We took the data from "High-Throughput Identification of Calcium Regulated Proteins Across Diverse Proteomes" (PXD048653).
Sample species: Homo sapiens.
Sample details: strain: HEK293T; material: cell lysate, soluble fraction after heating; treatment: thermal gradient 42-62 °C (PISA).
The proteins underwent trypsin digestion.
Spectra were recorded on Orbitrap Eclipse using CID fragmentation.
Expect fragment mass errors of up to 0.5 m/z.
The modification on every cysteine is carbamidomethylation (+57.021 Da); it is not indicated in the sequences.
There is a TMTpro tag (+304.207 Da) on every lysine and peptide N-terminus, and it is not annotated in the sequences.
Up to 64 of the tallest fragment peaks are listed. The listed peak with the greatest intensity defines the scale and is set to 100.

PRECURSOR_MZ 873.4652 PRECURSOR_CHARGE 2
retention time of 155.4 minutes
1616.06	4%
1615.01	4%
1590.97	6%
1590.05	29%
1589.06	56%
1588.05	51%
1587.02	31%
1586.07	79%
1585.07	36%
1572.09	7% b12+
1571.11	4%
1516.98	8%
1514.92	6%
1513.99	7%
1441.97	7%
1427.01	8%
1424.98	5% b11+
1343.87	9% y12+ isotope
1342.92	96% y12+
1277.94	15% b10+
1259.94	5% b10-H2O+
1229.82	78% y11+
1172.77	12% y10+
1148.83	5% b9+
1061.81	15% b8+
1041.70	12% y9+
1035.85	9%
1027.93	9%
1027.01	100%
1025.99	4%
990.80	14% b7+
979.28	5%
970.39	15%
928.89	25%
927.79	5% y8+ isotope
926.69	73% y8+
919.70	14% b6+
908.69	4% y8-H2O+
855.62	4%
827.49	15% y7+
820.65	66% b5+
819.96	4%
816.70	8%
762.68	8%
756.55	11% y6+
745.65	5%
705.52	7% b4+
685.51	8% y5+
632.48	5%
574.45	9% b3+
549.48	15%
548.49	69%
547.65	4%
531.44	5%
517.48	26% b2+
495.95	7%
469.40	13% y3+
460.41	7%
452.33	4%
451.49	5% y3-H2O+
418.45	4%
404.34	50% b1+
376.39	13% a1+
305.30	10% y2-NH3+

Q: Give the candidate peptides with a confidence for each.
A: VIGMDVAASEFFR
Confidence: 99%
Competing matches: -

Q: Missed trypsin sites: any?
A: Missed sites: 0.

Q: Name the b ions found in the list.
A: b1, b2, b3, b4, b5, b6, b7, b8, b9, b10, b11 and b12.

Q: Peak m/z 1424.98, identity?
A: m/z 1424.98 is identified as b11+, representing the first 11 residues (VIGMDVAASEF), charge 1+.

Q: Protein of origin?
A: Alpha-enolase (ENO1, P06733), residues 241 to 253.